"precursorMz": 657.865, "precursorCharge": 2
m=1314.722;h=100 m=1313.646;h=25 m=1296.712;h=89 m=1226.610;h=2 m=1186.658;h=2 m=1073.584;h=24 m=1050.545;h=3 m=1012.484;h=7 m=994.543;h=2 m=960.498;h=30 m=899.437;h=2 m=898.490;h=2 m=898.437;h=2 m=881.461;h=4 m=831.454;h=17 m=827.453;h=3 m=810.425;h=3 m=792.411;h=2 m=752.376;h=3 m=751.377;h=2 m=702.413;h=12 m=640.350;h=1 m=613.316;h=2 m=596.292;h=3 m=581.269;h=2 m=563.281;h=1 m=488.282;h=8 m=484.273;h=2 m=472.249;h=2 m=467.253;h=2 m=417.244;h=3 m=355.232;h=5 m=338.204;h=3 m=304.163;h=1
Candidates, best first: {"QLIEEK[hydroxyisobutyryl]AIER": 0.90}
Formula: C57H99N15O20 | Calculated monoisotopic mass: 1313.7191 Da | Bonds covered: 8 of 9 | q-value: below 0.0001 | Species: Mus musculus | Observed mass: 1313.715 Da
Labelled peaks: 304.163 is y2, 338.204 is b3-NH3, 355.232 is b3, 417.244 is y3, 467.253 is b4-NH3, 472.249 is y7-NH3 2+, 484.273 is b4, 488.282 is y4, 596.292 is b5-NH3, 613.316 is b5, 702.413 is y5, 810.425 is b6-NH3, 827.453 is b6, 831.454 is y6, 881.461 is b7-NH3, 898.490 is b7, 960.498 is y7, 994.543 is b8-NH3, 1073.584 is y8, 1186.658 is y9, 1314.722 is p

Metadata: The sample comes from Mus musculus. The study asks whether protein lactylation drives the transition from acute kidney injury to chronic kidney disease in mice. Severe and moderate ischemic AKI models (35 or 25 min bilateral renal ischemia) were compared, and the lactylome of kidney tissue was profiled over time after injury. Protease for the digest: trypsin. Recorded on timsTOF Pro. The software merged each recognised isotope cluster into one peak at charge 1.